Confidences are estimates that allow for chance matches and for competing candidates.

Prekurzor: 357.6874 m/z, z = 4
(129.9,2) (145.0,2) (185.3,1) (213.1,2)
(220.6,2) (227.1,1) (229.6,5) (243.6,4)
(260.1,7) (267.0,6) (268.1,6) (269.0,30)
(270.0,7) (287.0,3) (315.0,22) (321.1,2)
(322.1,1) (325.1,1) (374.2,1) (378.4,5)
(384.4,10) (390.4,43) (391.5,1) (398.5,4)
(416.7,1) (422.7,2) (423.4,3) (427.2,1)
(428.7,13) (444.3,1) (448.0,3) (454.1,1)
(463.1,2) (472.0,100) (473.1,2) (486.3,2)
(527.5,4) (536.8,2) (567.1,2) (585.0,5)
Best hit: SGDPEPVRKWKE
Conf.: near certain
Close rivals: none
Calculated monoisotopic mass: 1426.7205 Da
Precursor error: +0.0 ppm
Share of listed intensity explained: 66%
Protein match: Clathrin light chain (clc1, Q9USP6)
Taxon: Schizosaccharomyces pombe
Neutral mass: 1426.720 Da
Order not shown by the fragments: S1-G2, P4-E5, V7-E12
Ions assigned: 472.0: y7++, 390.4: y9+++, 315.0: y7+++, 428.7: y10+++, 384.4: y9-H2O+++, 260.1: b3, 585.0: y9++, 423.4: y6++, 145.0: b2, 486.3: b5

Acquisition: Taxon: Schizosaccharomyces pombe OY26. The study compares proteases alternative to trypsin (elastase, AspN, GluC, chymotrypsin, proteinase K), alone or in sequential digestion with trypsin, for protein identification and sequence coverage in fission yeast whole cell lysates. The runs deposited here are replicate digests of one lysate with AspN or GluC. Sample conditions: strain: oy26; material: whole cell lysate; extract: in-gel digest with GluC. Proteolysis was carried out with Glu-C. Tandem mass spectra were obtained on LTQ Orbitrap Elite by means of CID fragmentation. MS2 resolution: low (0.5 m/z tolerance).